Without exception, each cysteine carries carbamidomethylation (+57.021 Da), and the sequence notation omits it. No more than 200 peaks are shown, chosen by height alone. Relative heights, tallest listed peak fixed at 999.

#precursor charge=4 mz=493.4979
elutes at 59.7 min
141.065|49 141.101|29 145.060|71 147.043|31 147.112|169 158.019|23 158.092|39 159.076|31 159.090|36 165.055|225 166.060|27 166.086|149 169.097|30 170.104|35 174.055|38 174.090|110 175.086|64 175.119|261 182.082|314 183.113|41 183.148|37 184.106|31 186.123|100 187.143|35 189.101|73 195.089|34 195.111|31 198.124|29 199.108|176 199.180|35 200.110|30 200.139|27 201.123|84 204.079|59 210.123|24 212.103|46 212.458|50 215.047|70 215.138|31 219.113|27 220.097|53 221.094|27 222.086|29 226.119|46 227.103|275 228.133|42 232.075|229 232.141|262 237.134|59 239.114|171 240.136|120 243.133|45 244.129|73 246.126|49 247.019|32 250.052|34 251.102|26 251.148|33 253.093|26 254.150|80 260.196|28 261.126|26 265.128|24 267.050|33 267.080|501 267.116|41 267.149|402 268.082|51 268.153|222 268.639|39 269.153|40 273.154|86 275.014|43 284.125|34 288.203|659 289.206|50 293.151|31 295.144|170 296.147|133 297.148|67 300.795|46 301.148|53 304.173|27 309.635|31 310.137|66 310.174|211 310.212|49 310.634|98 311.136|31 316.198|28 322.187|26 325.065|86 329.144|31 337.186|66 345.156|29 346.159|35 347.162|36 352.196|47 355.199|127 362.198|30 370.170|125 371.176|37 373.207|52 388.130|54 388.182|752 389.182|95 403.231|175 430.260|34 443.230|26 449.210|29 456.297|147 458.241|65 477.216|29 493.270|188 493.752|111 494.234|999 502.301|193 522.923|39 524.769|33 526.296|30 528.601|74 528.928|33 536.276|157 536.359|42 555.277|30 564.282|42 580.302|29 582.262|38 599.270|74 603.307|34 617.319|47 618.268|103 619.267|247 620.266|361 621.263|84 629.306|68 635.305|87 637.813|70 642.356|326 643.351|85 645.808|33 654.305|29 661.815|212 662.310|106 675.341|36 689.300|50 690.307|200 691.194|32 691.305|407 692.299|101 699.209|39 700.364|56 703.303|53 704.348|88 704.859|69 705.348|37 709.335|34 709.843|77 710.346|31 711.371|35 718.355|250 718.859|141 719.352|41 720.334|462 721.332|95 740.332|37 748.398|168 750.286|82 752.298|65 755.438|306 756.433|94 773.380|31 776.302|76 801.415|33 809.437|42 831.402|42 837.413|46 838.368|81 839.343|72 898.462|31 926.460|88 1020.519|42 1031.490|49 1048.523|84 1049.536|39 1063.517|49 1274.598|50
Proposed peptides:
1. SGKDPNHFRPEGLPEKY (0.99)
Monoisotopic mass: 1969.9646 Da | Cleavages seen: 9 of 16 | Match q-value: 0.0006 | From protein: Hermansky-Pudlak syndrome 5 protein homolog (Saa4, Q7TMC3) | Position in protein: 814-830 | Protein's organism: Rattus norvegicus
Assignments: b2 = 145.060, y1 = 182.082, y4++ = 268.639, b3 = 273.154, internal PEG = 284.125, y2-NH3 = 293.151, b8+++ = 295.144, internal GKD = 301.148, y2 = 310.174, internal PEK-H2O = 337.186, internal PEK = 355.199, b4-H2O = 370.170, b4-H2O M+1 = 371.176, b4 = 388.182, b4 M+1 = 389.182, y11+++ = 458.241, y13+++ = 528.601, y4 = 536.276, internal NHFR = 555.277, b6-NH3 = 582.262, b6 = 599.270, b12++ = 661.815, b13-NH3++ = 709.843, b13-NH3++ M+1 = 710.346, b13++ = 718.355, b13++ M+1 = 718.859, b15++ = 831.402

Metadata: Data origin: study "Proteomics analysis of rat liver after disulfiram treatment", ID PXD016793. Sample source (organism): Rattus norvegicus. Digestion was done with trypsin. Peptides were fragmented with HCD and the spectra were recorded on Q Exactive.